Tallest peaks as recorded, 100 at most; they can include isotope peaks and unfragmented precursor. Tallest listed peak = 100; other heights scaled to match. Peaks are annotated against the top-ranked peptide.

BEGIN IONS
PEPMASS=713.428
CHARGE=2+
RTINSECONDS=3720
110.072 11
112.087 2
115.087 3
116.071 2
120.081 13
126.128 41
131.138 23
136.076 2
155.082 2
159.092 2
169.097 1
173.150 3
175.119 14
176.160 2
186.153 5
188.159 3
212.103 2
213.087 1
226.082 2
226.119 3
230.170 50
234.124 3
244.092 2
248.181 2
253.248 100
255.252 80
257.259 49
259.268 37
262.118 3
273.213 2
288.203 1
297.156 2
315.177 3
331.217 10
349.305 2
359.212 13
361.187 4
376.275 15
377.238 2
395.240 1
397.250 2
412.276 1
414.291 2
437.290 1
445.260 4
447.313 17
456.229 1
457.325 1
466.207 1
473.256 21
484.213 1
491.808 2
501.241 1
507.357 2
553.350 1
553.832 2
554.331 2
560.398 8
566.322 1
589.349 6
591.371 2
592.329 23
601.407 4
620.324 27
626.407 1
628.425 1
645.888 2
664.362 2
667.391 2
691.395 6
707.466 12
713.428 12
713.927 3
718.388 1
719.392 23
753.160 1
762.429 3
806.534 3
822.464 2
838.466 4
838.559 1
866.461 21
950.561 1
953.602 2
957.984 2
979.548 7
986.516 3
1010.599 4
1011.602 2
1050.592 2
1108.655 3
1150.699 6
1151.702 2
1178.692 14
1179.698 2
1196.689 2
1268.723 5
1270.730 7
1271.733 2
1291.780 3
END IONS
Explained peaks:
  376.28 y(1) +K(tmt)
  447.31 y(2) +A
  560.40 y(3) +I
  707.47 y(4) +F
  806.53 y(5) +V
  953.60 y(6) +F
  359.21 b(1) +(tmt)-E
  473.26 b(2) +N
  620.32 b(3) +F
  719.39 b(4) +V
  866.46 b(5) +F
  979.55 b(6) +I
  1050.59 b(7) +A
  456.23 b(2)-NH3
  331.22 a(1)
  445.26 a(2)
  592.33 a(3)
  691.40 a(4)
  838.47 a(5)
  713.43 prec++
  361.19 int(NFV)
  120.08 imm. F
  230.17 tag ion
  126.13 reporter
  131.14 reporter
  713.93 prec++ isotope
Candidates, best first:
* (tmt)-ENFVFIAK(tmt), almost certain
Chemical formula: C63[13C]8H110N12[15N]2O16; Bond coverage: 7 of 7; From protein: 14-3-3 protein 9 (KIW84_056672, A0A9D4X3V0); Organism: Pisum sativum; Order not fixed by the main ion series: none

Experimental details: Source organism: Lathyrus oleraceus subsp. oleraceus. Experimental condition: material: seed protein isolate. Protease for the digest: trypsin. MS/MS acquired on Q Exactive.